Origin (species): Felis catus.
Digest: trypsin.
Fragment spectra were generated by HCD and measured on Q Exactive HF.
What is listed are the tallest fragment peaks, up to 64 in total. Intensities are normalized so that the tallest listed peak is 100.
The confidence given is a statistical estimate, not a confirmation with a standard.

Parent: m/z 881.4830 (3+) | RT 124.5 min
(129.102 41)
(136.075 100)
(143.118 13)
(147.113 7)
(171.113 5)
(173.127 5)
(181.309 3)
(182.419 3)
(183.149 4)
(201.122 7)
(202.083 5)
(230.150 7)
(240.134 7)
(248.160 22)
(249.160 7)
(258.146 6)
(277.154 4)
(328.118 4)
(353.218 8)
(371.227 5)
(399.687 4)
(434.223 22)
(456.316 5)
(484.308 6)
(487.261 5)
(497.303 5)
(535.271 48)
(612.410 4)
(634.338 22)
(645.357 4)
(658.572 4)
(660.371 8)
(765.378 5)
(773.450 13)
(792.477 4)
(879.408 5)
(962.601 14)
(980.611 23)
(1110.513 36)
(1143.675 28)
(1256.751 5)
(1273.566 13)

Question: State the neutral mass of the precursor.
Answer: Neutral mass: 2641.427 Da; formula: (m/z − 1.00728) × 3.

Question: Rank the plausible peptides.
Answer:
#1 GLSLLKPLGTYILYGSSNMVTGETK (high, 99%)

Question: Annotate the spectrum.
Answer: imm(Y) = 136.075; y5 = 535.271; y1-H2O = 129.102; y11 = 1110.513; b11 = 1143.675; b10 = 980.611; y2 = 248.160; y6 = 634.338; y4 = 434.223; b10-H2O = 962.601; y12 = 1273.566; a2 = 143.118; b4-H2O = 353.218; internal LS = 201.122; internal YI-CO = 249.160; b3-H2O = 240.134; y1 = 147.113; a3 = 230.150; b3 = 258.146; b5 = 484.308; y7 = 765.378; b4 = 371.227; b2 = 171.113; internal SN = 202.083; y8 = 879.408; a5 = 456.316; b12 = 1256.751; internal LS-CO = 173.127; b6 = 612.410; internal PLGTYI = 645.357; internal YI = 277.154